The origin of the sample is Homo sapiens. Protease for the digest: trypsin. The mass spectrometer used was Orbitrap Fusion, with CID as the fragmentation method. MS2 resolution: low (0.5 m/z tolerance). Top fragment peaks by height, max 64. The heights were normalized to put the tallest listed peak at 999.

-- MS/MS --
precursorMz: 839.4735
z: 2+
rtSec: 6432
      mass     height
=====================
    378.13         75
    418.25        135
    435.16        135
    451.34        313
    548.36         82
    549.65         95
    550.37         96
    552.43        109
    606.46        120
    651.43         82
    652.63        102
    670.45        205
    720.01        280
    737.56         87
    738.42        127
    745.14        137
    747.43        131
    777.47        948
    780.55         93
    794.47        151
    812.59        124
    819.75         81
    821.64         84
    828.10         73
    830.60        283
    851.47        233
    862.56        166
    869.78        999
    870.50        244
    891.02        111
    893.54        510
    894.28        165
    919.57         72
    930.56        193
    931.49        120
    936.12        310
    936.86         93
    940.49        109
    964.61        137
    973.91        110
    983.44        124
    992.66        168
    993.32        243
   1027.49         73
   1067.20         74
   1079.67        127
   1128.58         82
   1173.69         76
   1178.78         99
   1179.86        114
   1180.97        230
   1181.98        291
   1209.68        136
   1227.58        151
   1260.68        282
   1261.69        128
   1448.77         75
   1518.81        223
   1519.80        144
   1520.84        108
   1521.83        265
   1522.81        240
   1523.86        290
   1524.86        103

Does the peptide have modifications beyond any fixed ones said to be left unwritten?
Yes. Present: a TMTpro tag on the N-terminus, carbamidomethylation on C3 and a TMTpro tag on K9.

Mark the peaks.
451.34 = y1, 550.37 = y2, 651.43 = y3, 738.42 = y4, 1173.69 = y7, 1260.68 = y8, 418.25 = b1, 812.59 = b4, 940.49 = b5, 1027.49 = b6, 1128.58 = b7, 1227.58 = b8, 794.47 = b4-18, 1209.68 = b8-18, 830.60 = precursor-18^2, 1261.69 = y8+i

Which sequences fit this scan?
1. (tmtpro)-ISC(cam)FQSTVK(tmtpro) [firm]